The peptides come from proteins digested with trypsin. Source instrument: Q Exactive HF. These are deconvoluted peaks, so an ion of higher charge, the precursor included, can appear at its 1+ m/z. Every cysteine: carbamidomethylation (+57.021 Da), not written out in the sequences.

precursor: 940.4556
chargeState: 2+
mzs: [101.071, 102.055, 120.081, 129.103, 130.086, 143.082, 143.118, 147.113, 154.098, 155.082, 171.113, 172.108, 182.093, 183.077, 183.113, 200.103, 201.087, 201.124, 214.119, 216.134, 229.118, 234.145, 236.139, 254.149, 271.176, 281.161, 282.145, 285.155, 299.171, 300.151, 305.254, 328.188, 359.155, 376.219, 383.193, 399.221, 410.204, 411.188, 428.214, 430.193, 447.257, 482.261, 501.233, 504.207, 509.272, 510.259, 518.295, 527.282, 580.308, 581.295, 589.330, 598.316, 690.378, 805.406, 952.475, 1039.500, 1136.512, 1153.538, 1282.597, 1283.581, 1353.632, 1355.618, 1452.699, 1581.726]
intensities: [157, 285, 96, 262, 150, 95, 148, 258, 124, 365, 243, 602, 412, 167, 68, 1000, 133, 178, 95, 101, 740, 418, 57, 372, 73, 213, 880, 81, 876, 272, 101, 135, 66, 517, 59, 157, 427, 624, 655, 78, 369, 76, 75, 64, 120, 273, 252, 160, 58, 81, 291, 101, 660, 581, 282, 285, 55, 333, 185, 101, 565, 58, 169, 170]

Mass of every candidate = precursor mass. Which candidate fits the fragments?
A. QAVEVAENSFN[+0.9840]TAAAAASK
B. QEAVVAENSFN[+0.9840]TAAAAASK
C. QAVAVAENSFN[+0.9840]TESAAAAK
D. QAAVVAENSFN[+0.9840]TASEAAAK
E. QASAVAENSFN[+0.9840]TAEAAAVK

Candidate A. Matched ions (b and y): 19 for A, 17 for B, 5 for C, 2 for D and 2 for E.

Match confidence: 0.99
Assigned peaks: 200.103 (b2), 282.145 (b3-NH3), 299.171 (b3), 229.118 (int(VE)), 690.378 (y8), 428.214 (b4), 411.188 (b4-NH3), 172.108 (a2), 805.406 (y9), 1353.632 (y14), 376.219 (y4), 410.204 (b4-H2O), 234.145 (y2), 182.093 (b2-H2O), 447.257 (y5), 589.330 (y7), 102.055 (immonium E), 1039.500 (y11), 952.475 (y10), 510.259 (b5-NH3), 129.103 (y1-H2O), 147.113 (y1), 518.295 (y6), 171.113 (int(AV)), 281.161 (b3-H2O), 1282.597 (y13), 201.124 (int(VE-CO)), 1581.726 (y16), 1452.699 (y15), 183.077 (b2-NH3), 527.282 (b5), 399.221 (int(AVEV)), 101.071 (a1), 130.086 (y1-NH3), 143.118 (int(AV-CO)), 328.188 (int(VEV)), 201.087 (int(AE)), 509.272 (b5-H2O), 216.134 (y2-H2O), 598.316 (b6), 120.081 (immonium F), 214.119 (int(AAA)), 143.082 (int(AA)), 285.155 (int(AAAA)), 581.295 (b6-NH3), 271.176 (a3), 359.155 (int(N[+0.9840]TAA)), 580.308 (b6-H2O), 1136.512 (y12-NH3)